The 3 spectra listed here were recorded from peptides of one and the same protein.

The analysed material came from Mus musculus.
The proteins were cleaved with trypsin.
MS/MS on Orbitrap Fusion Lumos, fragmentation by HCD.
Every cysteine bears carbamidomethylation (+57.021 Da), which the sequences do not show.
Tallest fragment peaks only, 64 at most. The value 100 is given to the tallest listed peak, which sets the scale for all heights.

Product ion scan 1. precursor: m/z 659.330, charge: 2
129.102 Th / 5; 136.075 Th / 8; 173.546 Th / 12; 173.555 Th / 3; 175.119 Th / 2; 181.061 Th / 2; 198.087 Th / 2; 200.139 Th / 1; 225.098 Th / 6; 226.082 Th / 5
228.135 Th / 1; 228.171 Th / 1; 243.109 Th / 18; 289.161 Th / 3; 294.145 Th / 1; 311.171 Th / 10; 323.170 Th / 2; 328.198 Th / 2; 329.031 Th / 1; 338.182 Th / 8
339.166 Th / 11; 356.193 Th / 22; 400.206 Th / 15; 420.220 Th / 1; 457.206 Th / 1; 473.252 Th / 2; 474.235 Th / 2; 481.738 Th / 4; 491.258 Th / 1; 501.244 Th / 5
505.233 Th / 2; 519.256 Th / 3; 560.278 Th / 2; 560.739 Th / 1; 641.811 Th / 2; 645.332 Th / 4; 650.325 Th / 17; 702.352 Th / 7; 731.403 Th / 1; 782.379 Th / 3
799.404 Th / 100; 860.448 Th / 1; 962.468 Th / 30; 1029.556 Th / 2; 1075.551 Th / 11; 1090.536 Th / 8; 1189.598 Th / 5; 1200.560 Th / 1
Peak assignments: 175.119 (y1) | 420.220 (y4) | 645.332 (y6) | 323.170 (y6²⁺) | 702.352 (y7) | 799.404 (y8) | 400.206 (y8²⁺) | 962.468 (y9) | 481.738 (y9²⁺) | 1075.551 (y10) | 1189.598 (y11) | 243.109 (b2) | 356.193 (b3) | 519.256 (b4) | 782.379 (y8-NH3) | 225.098 (b2-H2O) | 226.082 (b2-NH3) | 338.182 (b3-H2O) | 339.166 (b3-NH3) | 501.244 (b4-H2O) | 328.198 (a3) | 491.258 (a4) | 650.325 (p-H2O²⁺) | 200.139 (int(NI-CO)) | 228.135 (int(NI)) | 136.075 (Imm-Y)
Best hit: QNIYPGPQASSR (confidence 0.99)

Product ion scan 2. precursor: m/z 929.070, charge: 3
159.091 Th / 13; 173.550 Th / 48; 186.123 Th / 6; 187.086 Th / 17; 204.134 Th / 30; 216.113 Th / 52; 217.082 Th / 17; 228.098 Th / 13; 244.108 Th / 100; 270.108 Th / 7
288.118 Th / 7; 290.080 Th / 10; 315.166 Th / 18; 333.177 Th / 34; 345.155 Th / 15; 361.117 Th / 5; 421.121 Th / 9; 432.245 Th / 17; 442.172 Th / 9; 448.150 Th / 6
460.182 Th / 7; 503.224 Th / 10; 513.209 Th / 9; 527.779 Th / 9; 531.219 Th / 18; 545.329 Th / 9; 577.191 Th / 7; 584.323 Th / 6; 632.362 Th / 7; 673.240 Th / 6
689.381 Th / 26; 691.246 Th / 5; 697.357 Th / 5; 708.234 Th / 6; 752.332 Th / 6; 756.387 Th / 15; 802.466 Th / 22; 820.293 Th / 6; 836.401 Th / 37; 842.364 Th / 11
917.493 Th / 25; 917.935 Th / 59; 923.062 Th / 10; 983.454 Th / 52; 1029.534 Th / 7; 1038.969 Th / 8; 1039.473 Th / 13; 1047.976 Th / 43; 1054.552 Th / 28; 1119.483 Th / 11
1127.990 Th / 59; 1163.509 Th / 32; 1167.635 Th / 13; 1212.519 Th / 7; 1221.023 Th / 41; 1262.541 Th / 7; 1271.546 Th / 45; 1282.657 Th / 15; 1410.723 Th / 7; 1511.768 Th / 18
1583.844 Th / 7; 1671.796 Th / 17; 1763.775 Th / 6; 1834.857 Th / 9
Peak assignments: 204.134 (y2) | 333.177 (y3) | 432.245 (y4) | 545.329 (y5) | 632.362 (y6) | 689.381 (y7) | 802.466 (y8) | 917.493 (y9) | 1054.552 (y10) | 527.779 (y10²⁺) | 1167.635 (y11) | 584.323 (y11²⁺) | 1282.657 (y12) | 1410.723 (y13) | 1511.768 (y14) | 756.387 (y14²⁺) | 1671.796 (y15) | 836.401 (y15²⁺) | 1834.857 (y16) | 917.935 (y16²⁺) | 983.454 (y17²⁺) | 1047.976 (y18²⁺) | 1127.990 (y19²⁺) | 1163.509 (y20²⁺) | 1221.023 (y21²⁺) | 1271.546 (y22²⁺) | 244.108 (b2) | 345.155 (b3) | 460.182 (b4) | 531.219 (b5) | 691.246 (b6) | 820.293 (b7) | 186.123 (y2-H2O) | 315.166 (y3-H2O) | 697.357 (y13-NH3²⁺) | 1038.969 (y18-H2O²⁺) | 1119.483 (y19-NH3²⁺) | 1212.519 (y21-NH3²⁺) | 1262.541 (y22-H2O²⁺) | 442.172 (b4-H2O) | 513.209 (b5-H2O) | 673.240 (b6-H2O) | 216.113 (a2) | 503.224 (a5) | 923.062 (p-H2O³⁺) | 217.082 (int(TD)) | 270.108 (int(TDA-H2O)) | 288.118 (int(TDA)) | 290.080 (int(CE)) | 361.117 (int(ACE)) | 421.121 (int(CEM)) | 448.150 (int(TDAC)) | 159.091 (Imm-W) | 1039.473 (y18-H2O²⁺ iso1)
Best hit: GWTDACEMYCTQDLHDLGSLVEGK (confidence 0.99)

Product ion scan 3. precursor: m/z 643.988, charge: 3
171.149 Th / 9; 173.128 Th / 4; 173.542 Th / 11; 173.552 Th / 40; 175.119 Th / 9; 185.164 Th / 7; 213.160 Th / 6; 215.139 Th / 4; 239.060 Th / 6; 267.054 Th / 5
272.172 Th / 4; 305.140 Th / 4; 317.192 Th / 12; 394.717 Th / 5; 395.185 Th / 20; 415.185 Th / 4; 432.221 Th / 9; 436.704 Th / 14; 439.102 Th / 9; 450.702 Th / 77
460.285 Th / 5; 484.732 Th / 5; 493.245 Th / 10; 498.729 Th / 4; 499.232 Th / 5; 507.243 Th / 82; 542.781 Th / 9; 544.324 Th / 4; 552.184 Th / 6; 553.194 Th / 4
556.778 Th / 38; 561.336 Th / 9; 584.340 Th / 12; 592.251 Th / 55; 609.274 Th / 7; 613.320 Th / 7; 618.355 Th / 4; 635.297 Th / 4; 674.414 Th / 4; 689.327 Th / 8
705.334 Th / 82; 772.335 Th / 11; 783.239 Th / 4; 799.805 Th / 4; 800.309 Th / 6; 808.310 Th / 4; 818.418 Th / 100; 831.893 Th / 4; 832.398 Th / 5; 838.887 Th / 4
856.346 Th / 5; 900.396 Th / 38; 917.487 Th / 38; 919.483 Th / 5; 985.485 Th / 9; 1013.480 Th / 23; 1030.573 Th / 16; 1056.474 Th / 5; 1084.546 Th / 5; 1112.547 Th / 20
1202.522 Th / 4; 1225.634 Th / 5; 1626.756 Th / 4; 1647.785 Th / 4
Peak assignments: 175.119 (y1) | 317.192 (y3) | 432.221 (y4) | 592.251 (y5) | 705.334 (y6) | 818.418 (y7) | 917.487 (y8) | 1030.573 (y9) | 609.274 (b5) | 305.140 (b5²⁺) | 772.335 (b6) | 900.396 (b7) | 450.702 (b7²⁺) | 1013.480 (b8) | 507.243 (b8²⁺) | 1112.547 (b9) | 556.778 (b9²⁺) | 1225.634 (b10) | 613.320 (b10²⁺) | 498.729 (b8-NH3²⁺) | 985.485 (a8) | 1084.546 (a9) | 185.164 (int(LV-CO)) | 213.160 (int(LV)) | 499.232 (b8-NH3²⁺ iso1)
Best hit: AHREDYQLVILCDAAR (confidence 0.90)

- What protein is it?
  E3 ubiquitin-protein ligase RNF213 (Rnf213, E9Q555).